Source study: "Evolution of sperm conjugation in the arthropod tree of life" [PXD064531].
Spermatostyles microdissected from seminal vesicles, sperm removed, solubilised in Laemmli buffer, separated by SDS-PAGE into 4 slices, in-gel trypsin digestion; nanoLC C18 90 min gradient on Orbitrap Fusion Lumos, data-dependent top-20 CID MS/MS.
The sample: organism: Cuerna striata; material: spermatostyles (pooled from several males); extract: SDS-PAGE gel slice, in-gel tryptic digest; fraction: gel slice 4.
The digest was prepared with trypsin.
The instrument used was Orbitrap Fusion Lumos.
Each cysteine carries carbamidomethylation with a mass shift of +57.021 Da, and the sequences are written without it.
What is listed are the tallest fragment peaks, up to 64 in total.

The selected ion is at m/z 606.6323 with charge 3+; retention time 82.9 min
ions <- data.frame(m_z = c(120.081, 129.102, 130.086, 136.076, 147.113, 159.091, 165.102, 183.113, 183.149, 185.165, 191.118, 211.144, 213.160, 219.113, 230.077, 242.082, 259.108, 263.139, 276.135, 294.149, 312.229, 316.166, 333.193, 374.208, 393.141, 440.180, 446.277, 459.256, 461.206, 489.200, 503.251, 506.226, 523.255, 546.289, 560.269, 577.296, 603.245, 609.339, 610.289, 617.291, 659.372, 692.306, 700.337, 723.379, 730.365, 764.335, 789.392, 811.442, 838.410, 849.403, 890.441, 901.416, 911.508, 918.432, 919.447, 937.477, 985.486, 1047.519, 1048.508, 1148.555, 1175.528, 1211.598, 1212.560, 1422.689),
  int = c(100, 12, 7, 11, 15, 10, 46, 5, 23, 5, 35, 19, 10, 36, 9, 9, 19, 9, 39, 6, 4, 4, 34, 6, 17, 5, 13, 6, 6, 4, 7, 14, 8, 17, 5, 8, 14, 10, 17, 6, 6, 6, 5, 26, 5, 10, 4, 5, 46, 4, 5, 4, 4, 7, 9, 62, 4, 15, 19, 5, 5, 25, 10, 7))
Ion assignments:
m/z 120.081: imm(F)
m/z 129.102: y1-H2O
m/z 130.086: y1-NH3
m/z 136.076: imm(Y)
m/z 147.113: y1
m/z 191.118: a2
m/z 219.113: b2
m/z 294.149: y2
m/z 374.208: internal PLY
m/z 459.256: y5-CH4SO
m/z 503.251: internal PLYE
m/z 506.226: y5-NH3
m/z 523.255: y5
m/z 546.289: y6-CH4SO
m/z 610.289: y6
m/z 617.291: internal PLYEN
m/z 659.372: y7-CH4SO
m/z 723.379: y7
m/z 764.335: internal PLYENM[+15.9949]
m/z 1212.560: y11-CH4SO
m/z 1422.689: y13-CH4SO
Interpretation: AFIPLYENM[+15.9949]LSGTAM[+15.9949]K
Match confidence: probable, 90%
Not ruled out: none close
Elemental formula: C81H128N18O25S2
Theoretical neutral mass: 1816.8739 Da
Precursor error: +0.6 ppm
Matched intensity: 39%
Cleavages seen: 6 of 15
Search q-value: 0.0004
Source protein: Cytosol aminopeptidase (g.23098, A0A1B6G7K8)
Protein positions: 317-332
Observed mass: 1816.875 Da
Order taken from the database: A1-F2, I3-M9, G12-A14